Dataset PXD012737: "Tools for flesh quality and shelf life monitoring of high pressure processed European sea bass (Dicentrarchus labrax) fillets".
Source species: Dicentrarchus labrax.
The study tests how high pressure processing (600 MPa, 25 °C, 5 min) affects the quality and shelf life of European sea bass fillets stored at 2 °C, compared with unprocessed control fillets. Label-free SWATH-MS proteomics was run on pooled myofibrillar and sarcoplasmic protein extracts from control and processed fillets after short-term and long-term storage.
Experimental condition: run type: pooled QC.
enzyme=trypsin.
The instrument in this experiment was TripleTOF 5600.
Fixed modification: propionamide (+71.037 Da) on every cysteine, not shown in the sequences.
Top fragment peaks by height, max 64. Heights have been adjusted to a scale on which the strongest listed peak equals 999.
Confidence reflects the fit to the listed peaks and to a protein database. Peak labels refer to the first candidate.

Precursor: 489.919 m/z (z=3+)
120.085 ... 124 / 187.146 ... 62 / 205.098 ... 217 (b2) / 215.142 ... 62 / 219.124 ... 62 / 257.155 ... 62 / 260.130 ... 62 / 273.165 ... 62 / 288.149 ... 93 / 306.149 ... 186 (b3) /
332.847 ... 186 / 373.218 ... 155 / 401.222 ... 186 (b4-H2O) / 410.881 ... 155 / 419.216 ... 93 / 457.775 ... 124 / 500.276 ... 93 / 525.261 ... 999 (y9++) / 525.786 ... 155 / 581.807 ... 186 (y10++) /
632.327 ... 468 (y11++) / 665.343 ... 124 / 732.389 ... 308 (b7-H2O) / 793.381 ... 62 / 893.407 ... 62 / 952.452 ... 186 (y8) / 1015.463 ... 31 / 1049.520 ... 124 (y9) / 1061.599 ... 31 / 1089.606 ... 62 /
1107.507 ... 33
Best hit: GFTLPPHNSRGER
Confidence in the match: probable
Modifications: none; Molecular formula: C63H98N22O19; Calculated mass: 1466.7379 Da; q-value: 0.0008; Measured neutral mass: 1466.735 Da; Order taken from the database: G1-F2, P6-R13